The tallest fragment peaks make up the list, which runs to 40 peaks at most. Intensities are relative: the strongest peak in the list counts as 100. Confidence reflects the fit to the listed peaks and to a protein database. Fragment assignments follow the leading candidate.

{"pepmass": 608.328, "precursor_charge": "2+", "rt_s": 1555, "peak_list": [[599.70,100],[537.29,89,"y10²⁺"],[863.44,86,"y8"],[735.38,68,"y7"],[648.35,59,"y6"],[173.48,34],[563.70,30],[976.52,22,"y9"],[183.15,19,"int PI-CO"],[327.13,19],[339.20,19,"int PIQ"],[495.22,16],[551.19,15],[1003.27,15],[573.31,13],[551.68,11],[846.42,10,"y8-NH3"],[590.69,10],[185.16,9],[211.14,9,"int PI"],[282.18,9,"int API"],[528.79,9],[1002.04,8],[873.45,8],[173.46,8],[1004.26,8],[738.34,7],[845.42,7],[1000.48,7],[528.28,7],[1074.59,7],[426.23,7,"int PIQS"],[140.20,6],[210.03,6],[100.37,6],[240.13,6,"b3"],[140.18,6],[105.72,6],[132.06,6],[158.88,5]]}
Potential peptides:
1) AAPIQSPGVYGR - 90%
PTMs: none; Formula: C54H86N16O16; Bond coverage: 5 of 11; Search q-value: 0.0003; Source protein: Uncharacterized protein (eap1, B6K6G0); Neutral mass: 1214.641 Da; Residues whose order the peaks leave open: P7-R12

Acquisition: The sample was prepared from Schizosaccharomyces japonicus. The study asks which proteins stably or transiently associate with the nuclear poly(A)-binding protein Pab2 in fission yeast Schizosaccharomyces japonicus, as part of work on Pab2's role in centromeric heterochromatin. Biotinylated proteins from a strain expressing Pab2-TurboID were compared with those from the untagged parental strain. Recorded for this sample: material: vegetative cells; genotype: Pab2-TurboID fusion; treatment: bait: Pab2-TurboID proximity labeling; extract: streptavidin enrichment of biotinylated proteins. Proteins were proteolysed with trypsin. Which instrument and fragmentation? Orbitrap Fusion and HCD.